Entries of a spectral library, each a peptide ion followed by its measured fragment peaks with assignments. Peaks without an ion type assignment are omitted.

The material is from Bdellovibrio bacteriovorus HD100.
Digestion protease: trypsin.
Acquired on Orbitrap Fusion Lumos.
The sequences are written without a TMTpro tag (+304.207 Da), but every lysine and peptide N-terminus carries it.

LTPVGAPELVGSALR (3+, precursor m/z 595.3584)
519.345 ... 100% (b2)
941.541 ... 70% (y9)
503.294 ... 64% (y5)
715.447 ... 55% (y7)
772.487 ... 48% (b5)
602.361 ... 47% (y6)
843.524 ... 38% (b6)
175.119 ... 37% (y1)
418.298 ... 33% (b1)
501.334 ... 32% (b2-H2O)
844.485 ... 22% (y8)
158.092 ... 16% (y1-NH3)
471.777 ... 9% (y9++ iso1)
471.273 ... 8% (y9++)
Assignment confidence: 99%

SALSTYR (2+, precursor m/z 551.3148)
663.397 ... 100% (b4)
576.369 ... 94% (b3)
321.155 ... 90% (y2-NH3)
746.438 ... 82% (b5-H2O)
463.284 ... 66% (b2)
305.214 ... 65% (intact tag)
764.444 ... 58% (b5)
645.387 ... 55% (b4-H2O)
338.184 ... 46% (y2)
542.307 ... 41% (parent-H2O++)
526.262 ... 40% (y4)
392.249 ... 32% (b1)
710.386 ... 27% (y6)
548.378 ... 25% (a3)
439.229 ... 23% (y3)
422.201 ... 18% (y3-NH3)
Assignment confidence: 99%

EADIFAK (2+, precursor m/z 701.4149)
522.356 ... 100% (y2)
451.320 ... 47% (y1)
620.321 ... 19% (b3)
733.409 ... 10% (b4)
669.425 ... 10% (y3)
305.213 ... 9% (intact tag)
880.473 ... 9% (b5)
782.509 ... 6% (y4)
968.571 ... 5% (y6)
434.258 ... 4% (b1)
505.294 ... 3% (b2)
897.535 ... 2% (y5)
Assignment confidence: 99%

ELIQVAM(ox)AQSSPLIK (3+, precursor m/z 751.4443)
451.319 ... 100% (y1)
788.477 ... 40% (b4)
774.539 ... 36% (y4)
305.213 ... 33% (intact tag)
660.426 ... 26% (b3)
433.307 ... 25% (y1-H2O)
887.551 ... 24% (b5)
564.404 ... 23% (y2)
958.585 ... 16% (b6)
547.340 ... 13% (b2)
861.570 ... 12% (y5)
948.609 ... 11% (y6)
Assignment confidence: 99%

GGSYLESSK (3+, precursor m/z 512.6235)
669.352 ... 100% (b4)
506.289 ... 43% (b3)
625.383 ... 35% (y3)
451.320 ... 33% (y1)
538.352 ... 28% (y2)
641.357 ... 26% (a4)
782.436 ... 21% (b5)
136.075 ... 19% (imm(Y))
754.431 ... 15% (y4)
488.278 ... 11% (b3-H2O)
651.343 ... 10% (b4-H2O)
736.415 ... 9% (y4-H2O)
478.295 ... 6% (a3)
419.256 ... 5% (b2)
243.134 ... 4% (int. LE)
305.214 ... 4% (intact tag)
911.475 ... 3% (b6)
269.680 ... 3% (y2++)
607.371 ... 2% (y3-H2O)
215.139 ... 2% (int. LE-CO)
260.674 ... 2% (y2-H2O++)
362.236 ... 2% (b1)
304.190 ... 2% (y3-H2O++)
520.340 ... 2% (y2-H2O)
Assignment confidence: 99%